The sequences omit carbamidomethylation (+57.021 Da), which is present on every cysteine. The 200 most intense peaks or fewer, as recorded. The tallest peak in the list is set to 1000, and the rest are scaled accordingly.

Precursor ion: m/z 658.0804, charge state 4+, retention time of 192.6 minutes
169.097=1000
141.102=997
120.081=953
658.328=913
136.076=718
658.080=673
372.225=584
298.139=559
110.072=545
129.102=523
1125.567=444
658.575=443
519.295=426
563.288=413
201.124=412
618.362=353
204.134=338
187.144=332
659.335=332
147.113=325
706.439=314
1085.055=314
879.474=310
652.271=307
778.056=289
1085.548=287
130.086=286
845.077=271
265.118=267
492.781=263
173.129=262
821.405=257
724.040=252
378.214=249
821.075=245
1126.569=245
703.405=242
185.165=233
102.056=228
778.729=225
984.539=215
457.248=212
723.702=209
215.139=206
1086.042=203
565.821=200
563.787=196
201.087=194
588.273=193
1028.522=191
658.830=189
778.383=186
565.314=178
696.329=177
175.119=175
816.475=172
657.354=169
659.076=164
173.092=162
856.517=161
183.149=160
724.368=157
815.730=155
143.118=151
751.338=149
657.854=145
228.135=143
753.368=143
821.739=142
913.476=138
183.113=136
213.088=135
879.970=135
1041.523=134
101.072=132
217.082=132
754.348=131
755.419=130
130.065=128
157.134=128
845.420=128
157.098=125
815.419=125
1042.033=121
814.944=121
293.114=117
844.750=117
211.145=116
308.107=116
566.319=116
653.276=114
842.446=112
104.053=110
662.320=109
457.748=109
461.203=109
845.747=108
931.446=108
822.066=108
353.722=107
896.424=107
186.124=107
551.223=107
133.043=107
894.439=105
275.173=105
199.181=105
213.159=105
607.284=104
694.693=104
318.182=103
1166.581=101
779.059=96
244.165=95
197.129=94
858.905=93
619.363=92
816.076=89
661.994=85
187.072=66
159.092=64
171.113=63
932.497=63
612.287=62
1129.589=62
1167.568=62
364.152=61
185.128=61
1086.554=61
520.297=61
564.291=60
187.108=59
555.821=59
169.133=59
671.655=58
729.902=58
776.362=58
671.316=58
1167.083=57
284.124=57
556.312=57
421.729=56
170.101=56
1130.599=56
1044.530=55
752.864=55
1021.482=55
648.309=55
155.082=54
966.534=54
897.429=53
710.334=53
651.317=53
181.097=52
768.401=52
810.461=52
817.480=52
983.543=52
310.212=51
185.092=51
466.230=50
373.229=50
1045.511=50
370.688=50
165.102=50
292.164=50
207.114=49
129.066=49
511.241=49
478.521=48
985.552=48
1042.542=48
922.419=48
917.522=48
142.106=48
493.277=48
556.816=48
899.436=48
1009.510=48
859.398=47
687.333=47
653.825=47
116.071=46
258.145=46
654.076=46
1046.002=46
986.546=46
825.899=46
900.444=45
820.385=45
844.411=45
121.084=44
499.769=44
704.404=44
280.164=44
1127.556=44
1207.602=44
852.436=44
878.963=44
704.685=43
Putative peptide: PAEYSSMVRPICLPDASHVFPAGK (secure, 99%)
Modifications: only the fixed ones
Calculated monoisotopic mass: 2628.2829 Da
Precursor mass error: +3.7 ppm
Backbone bonds with an ion: 19 of 23
Protein match: Suppressor of tumorigenicity 14 protein (ST14, Q9Y5Y6)
Residues the ladder does not order: S6-M7, V8-R9, P10-C12
Fragment ions: y1 147.113; y2 204.134; y3 275.173; y4 372.225; y5 519.295; y6 618.362; y7 755.419; y7++ 378.214; y8 842.446; y8++ 421.729; y9++ 457.248; y10 1028.522; y11 1125.567; y11++ 563.288; y17++ 932.497; y19++ 1041.523; y19+++ 694.693; y20++ 1085.055; y20+++ 723.702; y21++ 1166.581; y21+++ 778.056; y22+++ 821.075; y23+++ 844.750; b2 169.097; b3 298.139; b4 461.203; b9 1021.482; b9++ 511.241; b12++ 696.329; b13++ 752.864; b15++ 858.905; b18+++ 671.316; b20+++ 753.368; y1-H2O 129.102; y1-NH3 130.086; y2-H2O 186.124; y2-NH3 187.108; y3-NH3 258.145; a2 141.102; precursor-NH3++++ 653.825; precursor++++ 658.080; int. AG-CO 101.072; int. AG 129.066; int. AE-CO 173.092; int. PI-CO 183.149; int. PD-CO 185.092; int. DA 187.072; int. AE 201.087; int. PI 211.145; int. PD 213.088; int. EY-CO 265.118; int. PDA 284.124; int. EY 293.114; int. AEY 364.152; int. PDASHV 607.284; E immonium 102.056; M immonium 104.053; H immonium 110.072; F immonium 120.081; C(cam) immonium 133.043; Y immonium 136.076; F immonium iso1 121.084; a2 iso1 142.106; b2 iso1 170.101; y4 iso1 373.229; y9++ iso1 457.748; y5 iso1 520.297; y11++ iso1 563.787; y11++ iso2 564.291; y6 iso1 619.363; precursor-NH3++++ iso1 654.076; precursor++++ iso1 658.328; precursor++++ iso2 658.575; precursor++++ iso3 658.830; b18+++ iso1 671.655; y20+++ iso1 724.040; y22+++ iso1 821.405; y22+++ iso2 821.739; y22+++ iso3 822.066; y19++ iso1 1042.033; y19++ iso2 1042.542; y20++ iso1 1085.548; y20++ iso2 1086.042; y11 iso1 1126.569; y21++ iso1 1167.083

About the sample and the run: The material is from Homo sapiens. Protein digestion was performed with trypsin. Fragmentation used: HCD.